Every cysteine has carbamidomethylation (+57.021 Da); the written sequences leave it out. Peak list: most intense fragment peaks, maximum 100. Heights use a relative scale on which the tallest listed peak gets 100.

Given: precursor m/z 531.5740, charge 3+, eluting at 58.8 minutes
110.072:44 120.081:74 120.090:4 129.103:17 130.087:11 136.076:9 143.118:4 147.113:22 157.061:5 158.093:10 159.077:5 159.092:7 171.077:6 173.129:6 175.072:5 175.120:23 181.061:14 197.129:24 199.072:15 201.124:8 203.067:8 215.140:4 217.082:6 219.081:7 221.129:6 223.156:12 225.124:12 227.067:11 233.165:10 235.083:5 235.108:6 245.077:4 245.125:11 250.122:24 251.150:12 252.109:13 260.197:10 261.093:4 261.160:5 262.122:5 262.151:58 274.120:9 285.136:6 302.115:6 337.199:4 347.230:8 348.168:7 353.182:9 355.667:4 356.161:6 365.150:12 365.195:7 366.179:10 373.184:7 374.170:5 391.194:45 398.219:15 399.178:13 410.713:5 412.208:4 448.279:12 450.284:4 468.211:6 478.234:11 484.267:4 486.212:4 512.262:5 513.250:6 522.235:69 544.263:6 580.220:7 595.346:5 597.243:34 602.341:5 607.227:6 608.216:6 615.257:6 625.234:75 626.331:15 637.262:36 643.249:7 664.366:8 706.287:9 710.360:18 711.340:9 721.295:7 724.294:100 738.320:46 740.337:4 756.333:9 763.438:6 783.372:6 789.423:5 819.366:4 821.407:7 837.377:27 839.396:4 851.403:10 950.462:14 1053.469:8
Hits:
  EDFNHLISDMESR | very high, 99%
Mods: none; Elemental formula: C66H101N19O25S; Matched intensity: 60%; Backbone bonds with an ion: 10 of 12; Measured neutral mass: 1591.700 Da
Interpreted peaks: 110.07 -> H immonium, 120.08 -> F immonium, 158.09 -> y1-NH3, 173.13 -> internal-IS-CO, 175.07 -> internal-SD-CO, 175.12 -> y1, 201.12 -> internal-IS, 203.07 -> internal-SD, 217.08 -> a2, 223.16 -> internal-HL-CO, 227.07 -> b2-H2O, 245.08 -> b2, 245.13 -> y2-NH3, 251.15 -> internal-HL, 252.11 -> internal-NH, 261.09 -> internal-ME, 262.15 -> y2, 365.20 -> internal-NHL, 373.18 -> y3-H2O, 374.17 -> y3-NH3, 391.19 -> y3, 399.18 -> internal-FNH, 512.26 -> internal-FNHL, 522.24 -> y4, 544.26 -> y9++, 615.26 -> a5, 625.23 -> b5-H2O, 637.26 -> y5, 643.25 -> b5, 706.29 -> y6-H2O, 724.29 -> y6, 738.32 -> b6-H2O, 756.33 -> b6, 819.37 -> y7-H2O, 837.38 -> y7, 851.40 -> b7-H2O, 950.46 -> y8, 1053.47 -> b9-H2O

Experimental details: The sample was digested using trypsin. Precursor fragmentation: HCD.